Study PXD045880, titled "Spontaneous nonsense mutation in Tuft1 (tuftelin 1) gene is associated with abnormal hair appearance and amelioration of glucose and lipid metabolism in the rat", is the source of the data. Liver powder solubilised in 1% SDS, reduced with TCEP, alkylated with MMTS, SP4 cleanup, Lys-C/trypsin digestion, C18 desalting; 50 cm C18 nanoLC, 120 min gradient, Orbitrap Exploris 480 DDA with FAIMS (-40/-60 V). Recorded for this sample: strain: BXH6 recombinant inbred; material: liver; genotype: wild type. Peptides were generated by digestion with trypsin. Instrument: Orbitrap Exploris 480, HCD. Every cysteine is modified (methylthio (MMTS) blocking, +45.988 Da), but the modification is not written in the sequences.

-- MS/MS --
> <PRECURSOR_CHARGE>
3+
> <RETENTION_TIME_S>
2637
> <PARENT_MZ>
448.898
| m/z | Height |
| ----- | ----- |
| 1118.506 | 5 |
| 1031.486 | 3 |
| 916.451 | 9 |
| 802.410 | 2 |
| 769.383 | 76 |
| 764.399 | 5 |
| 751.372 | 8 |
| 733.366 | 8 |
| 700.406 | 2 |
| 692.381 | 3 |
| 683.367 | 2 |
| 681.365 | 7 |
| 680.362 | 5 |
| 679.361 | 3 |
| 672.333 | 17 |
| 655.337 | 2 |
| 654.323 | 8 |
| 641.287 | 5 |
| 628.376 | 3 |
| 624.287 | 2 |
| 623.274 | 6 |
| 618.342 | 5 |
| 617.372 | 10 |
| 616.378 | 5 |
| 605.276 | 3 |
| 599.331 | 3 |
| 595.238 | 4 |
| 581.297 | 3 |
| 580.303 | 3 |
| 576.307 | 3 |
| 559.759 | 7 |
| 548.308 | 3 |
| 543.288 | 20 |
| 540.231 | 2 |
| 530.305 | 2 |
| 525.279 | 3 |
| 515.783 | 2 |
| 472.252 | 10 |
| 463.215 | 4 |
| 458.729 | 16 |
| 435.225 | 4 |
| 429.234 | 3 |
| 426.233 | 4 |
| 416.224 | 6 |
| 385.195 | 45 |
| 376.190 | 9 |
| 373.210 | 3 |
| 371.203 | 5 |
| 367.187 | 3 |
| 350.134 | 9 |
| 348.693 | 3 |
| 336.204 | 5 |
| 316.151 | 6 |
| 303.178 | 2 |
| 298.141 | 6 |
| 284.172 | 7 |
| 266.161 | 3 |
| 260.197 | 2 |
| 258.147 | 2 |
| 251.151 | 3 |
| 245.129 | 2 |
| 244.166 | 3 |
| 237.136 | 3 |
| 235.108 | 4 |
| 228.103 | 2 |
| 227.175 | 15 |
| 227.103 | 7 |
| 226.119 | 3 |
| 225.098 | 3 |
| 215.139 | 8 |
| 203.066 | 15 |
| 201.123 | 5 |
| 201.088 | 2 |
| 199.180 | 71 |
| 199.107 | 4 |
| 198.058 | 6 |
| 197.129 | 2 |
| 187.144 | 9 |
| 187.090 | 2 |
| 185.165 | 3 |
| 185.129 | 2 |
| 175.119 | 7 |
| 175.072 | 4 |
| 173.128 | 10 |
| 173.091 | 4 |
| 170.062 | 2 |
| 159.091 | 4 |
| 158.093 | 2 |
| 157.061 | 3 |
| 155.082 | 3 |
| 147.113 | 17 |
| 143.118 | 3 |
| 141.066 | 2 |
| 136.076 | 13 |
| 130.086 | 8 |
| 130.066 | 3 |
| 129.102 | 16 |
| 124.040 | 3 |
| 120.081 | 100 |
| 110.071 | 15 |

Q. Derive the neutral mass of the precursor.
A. Take the m/z, subtract 1.00728, multiply what remains by 3, and you get 1343.672 Da.

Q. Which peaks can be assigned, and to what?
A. 147.113 = y1; 284.172 = y2; 371.203 = y3; 472.252 = y4; 543.288 = y5; 672.333 = y6; 769.383 = y7; 385.195 = y7++; 916.451 = y8; 458.729 = y8++; 1031.486 = y9; 1118.506 = y10; 559.759 = y10++; 227.175 = b2; 429.234 = b4; 576.307 = b5; 129.102 = y1-H2O; 130.086 = y1-NH3; 266.161 = y2-H2O; 525.279 = y5-H2O; 654.323 = y6-H2O; 751.372 = y7-H2O; 376.190 = y7-H2O++; 199.180 = a2; 548.308 = a5; 155.082 = int AT-H2O; 173.091 = int AT; 173.128 = int IS-CO; 175.072 = int SD-CO; 199.107 = int PE-CO; 201.088 = int EA; 201.123 = int IS; 203.066 = int SD; 225.098 = int SH; 227.103 = int PE; 245.129 = int FP; 298.141 = int PEA; 316.151 = int ISD; 350.134 = int SDF; 463.215 = int ISDF; 623.274 = int PEATSH; 110.071 = imm. H; 120.081 = imm. F; 228.103 = int PE 13C

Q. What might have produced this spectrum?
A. LISDFPEATSHK (prob. 0.99)

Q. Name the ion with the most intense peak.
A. m/z 120.081 = imm. F; the immonium ion of phenylalanine.

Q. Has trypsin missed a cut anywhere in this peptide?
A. No, none.